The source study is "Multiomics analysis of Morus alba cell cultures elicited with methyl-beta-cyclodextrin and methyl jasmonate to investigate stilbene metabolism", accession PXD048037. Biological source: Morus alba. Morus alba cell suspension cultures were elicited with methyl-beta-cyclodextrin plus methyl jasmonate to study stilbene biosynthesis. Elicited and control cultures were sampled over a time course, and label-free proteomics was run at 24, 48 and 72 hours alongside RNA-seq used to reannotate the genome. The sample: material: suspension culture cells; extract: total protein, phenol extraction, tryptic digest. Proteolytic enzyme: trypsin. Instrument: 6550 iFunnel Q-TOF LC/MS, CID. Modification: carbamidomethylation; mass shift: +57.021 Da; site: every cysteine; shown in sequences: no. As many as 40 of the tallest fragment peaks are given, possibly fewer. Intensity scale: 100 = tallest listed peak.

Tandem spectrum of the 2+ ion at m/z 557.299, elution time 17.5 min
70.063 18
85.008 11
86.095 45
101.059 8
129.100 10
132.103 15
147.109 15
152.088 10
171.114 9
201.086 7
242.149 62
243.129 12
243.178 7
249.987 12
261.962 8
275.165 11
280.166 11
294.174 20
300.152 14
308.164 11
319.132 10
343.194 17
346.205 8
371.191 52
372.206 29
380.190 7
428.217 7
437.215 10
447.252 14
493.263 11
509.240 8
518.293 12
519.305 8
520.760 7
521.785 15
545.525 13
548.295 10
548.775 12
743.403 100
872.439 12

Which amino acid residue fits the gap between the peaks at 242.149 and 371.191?
The residue matching the gap of 129.042 is glutamate (E), residue mass 129.043.

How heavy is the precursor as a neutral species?
Evaluating 2 × (m/z − 1.00728) gives 1112.583 Da.

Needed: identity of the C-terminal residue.
K, lysine.

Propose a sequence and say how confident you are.
AGLEPQATAQK (0.99)

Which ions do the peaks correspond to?
mz,ion
70.063,immonium P
86.095,immonium L/I
171.114,int GL
242.149,b3
343.194,a4
346.205,y3
371.191,b4
372.206,y7++
428.217,y8-NH3++
447.252,y4
493.263,y9++
518.293,y5
521.785,y10++
548.295,precursor-H2O++
548.775,precursor-NH3++
743.403,y7
872.439,y8

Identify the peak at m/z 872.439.
The ion y8 gives the peak at m/z 872.439; it corresponds to the last 8 residues (EPQATAQK), charge 1+.